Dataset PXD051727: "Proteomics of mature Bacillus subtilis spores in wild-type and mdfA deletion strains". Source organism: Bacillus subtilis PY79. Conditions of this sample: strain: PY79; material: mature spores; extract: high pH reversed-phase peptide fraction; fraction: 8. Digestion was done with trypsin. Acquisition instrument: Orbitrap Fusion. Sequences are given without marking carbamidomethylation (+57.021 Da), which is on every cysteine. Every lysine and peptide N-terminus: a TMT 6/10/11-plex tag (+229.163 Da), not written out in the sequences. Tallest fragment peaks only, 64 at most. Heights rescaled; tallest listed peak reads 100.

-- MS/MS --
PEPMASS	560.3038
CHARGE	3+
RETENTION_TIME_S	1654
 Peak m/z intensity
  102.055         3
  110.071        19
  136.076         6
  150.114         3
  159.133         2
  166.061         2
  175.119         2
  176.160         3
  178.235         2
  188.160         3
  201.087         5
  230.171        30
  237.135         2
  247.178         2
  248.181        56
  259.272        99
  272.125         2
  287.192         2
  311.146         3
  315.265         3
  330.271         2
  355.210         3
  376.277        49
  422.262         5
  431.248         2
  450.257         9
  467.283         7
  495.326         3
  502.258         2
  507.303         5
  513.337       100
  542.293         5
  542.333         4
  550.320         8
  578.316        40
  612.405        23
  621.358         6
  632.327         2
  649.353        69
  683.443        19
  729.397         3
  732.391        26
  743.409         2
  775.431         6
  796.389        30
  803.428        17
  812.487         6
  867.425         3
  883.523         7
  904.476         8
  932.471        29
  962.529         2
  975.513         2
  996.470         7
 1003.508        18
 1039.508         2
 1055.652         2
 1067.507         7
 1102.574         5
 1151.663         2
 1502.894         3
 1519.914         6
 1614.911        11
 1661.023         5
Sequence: GYQAM[+15.9949]AEAVHK, 99%
Formula: C68[13C]8H121N17[15N]2O21S
Intensity explained: 69%
Backbone bonds with an ion: 10 of 10
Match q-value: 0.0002
Organism: Bacillus subtilis
Neutral mass: 1677.890 Da
Order not fixed by the main ion series: none
Explained peaks: y1 +K = 376.277, y2 +H = 513.337, y3 +V = 612.405, y4 +A = 683.443, y5 +E = 812.487, y6 +A = 883.523, b1 +G = 287.192, b2 +Y = 450.257, b3 +Q = 578.316, b4 +A = 649.353, b5 +M[+15.9949] = 796.389, b6 +A = 867.425, b7 +E = 996.470, b8 +A = 1067.507, y2-H2O = 495.326, y8-H2O²⁺ = 542.293, b4-NH3 = 632.327, b5-CH4SO = 732.391, b6-CH4SO = 803.428, b7-CH4SO = 932.471, b8-CH4SO = 1003.508, b9-CH4SO = 1102.574, a2 = 422.262, a3 = 550.320, a4 = 621.358, a8 = 1039.508, internal AE = 201.087, internal VH = 237.135, internal AEA = 272.125, immonium E = 102.055, immonium H = 110.071, immonium Y = 136.076, whole tag = 230.171